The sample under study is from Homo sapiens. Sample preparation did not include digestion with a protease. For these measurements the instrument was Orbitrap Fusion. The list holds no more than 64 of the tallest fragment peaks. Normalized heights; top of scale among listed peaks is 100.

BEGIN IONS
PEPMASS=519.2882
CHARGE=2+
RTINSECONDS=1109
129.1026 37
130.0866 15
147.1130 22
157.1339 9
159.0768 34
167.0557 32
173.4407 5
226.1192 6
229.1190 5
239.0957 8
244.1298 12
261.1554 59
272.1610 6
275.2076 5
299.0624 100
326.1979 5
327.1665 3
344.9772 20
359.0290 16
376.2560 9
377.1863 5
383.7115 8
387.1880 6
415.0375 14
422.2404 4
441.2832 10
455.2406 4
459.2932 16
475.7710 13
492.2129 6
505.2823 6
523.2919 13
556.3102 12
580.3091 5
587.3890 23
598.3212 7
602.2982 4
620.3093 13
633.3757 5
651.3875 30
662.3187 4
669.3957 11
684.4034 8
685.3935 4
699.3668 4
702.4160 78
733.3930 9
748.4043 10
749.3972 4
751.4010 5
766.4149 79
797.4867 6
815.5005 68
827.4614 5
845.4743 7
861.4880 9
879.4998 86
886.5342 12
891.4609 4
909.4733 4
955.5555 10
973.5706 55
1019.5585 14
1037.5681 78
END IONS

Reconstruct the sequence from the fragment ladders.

Since the precursor at m/z 519.2882 has charge 2+, its neutral mass is 1036.562 Da.

y-ion series, C-terminus onward, starting at 19.018 (water plus a proton):
y1 147.1130: +128.0952 = K
y2 275.2076: +128.0946 = K
y3 376.2560: +101.0484 = T
y4 523.2919: +147.0359 = M(+15.99)
y5 651.3875: +128.0956 = K
y6 766.4149: +115.0274 = D
y7 879.4998: +113.0849 = L/I
MH+ minus the last y ion: 158.07 = tentatively A + S, or G + T, order unknown

b ions: N-terminus first, starting mass one proton (1.007):
b2 159.0768: +158.0695 = tentatively A + S, or G + T, order unknown
b3 272.1610: +113.0842 = L/I
b4 387.1880: +115.0270 = D
b6 662.3187: +275.1307 = tentatively F + Q, or K + M(+15.99), order unknown
b8 891.4609: +229.1422 = tentatively K + T, order unknown
What remains between the final b ion and the whole peptide (MH+, less water)? 128.10 = K

Result: {158.0695}LDKM(+15.99)TKK, incomplete where a mass is shown. L = Leu or Ile.

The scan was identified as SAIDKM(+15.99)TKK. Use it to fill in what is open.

Gap 158.0695 -> SA (158.069)
Whole peptide: calculated 1036.559 Da, measured 1036.562.

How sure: 99%
Interpreted peaks: 129.1026 (y1-H2O), 130.0866 (y1-NH3), 147.1130 (y1), 159.0768 (b2), 272.1610 (b3), 275.2076 (y2), 326.1979 (y5^2), 376.2560 (y3), 377.1863 (int. KM(+15.99)T), 383.7115 (y6^2), 387.1880 (b4), 459.2932 (y4-CH4SO), 475.7710 (y8^2), 492.2129 (int. DKM(+15.99)T), 505.2823 (y4-H2O), 523.2919 (y4), 587.3890 (y5-CH4SO), 598.3212 (b6-CH4SO), 633.3757 (y5-H2O), 651.3875 (y5), 662.3187 (b6), 699.3668 (b7-CH4SO), 702.4160 (y6-CH4SO), 748.4043 (y6-H2O), 766.4149 (y6), 815.5005 (y7-CH4SO), 827.4614 (b8-CH4SO), 861.4880 (y7-H2O), 879.4998 (y7), 886.5342 (y8-CH4SO), 891.4609 (b8), 1037.5681 (precursor)